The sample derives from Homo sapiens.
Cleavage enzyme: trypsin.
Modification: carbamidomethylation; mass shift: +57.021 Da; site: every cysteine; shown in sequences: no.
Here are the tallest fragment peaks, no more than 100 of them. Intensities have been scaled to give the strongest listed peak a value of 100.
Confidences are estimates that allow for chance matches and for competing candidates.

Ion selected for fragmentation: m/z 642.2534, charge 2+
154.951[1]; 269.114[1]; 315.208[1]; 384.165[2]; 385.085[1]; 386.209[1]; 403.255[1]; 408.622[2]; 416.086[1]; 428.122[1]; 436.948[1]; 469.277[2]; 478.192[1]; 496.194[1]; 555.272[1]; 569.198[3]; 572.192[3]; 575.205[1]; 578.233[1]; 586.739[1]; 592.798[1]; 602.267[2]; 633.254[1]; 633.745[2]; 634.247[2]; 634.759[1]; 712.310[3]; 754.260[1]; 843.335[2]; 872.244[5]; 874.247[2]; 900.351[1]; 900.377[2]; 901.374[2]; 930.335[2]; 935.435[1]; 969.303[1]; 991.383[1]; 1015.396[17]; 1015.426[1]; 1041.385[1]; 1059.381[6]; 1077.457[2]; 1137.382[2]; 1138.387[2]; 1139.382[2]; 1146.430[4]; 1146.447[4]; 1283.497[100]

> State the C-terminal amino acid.
Lysine (K)

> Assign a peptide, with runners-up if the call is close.
HMDGMY(+79.97)GPPAK
Reliability: 0.99

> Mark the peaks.
  315.21 y(3)+
  469.28 y(5)+
  569.20 b(10)++
  572.19 b(5)+
  633.25 precursor-H2O++
  633.75 precursor-NH3++
  634.25 precursor-NH3++ iso1
  712.31 y(6)+
  843.34 y(7)+
  872.24 b(7)+
  900.38 y(8)+
  969.30 b(8)+
  1015.40 y(9)+
  1137.38 b(10)+
  1138.39 b(10)+ iso1
  1139.38 b(10)+ iso2
  1146.43 y(10)+
  1283.50 precursor+

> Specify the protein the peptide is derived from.
AT-rich interactive domain-containing protein 1B (ARID1B, Q8NFD5), residues 1445 to 1455.

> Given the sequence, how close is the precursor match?
Theoretical m/z = 642.2511, thus error = +3.6 ppm.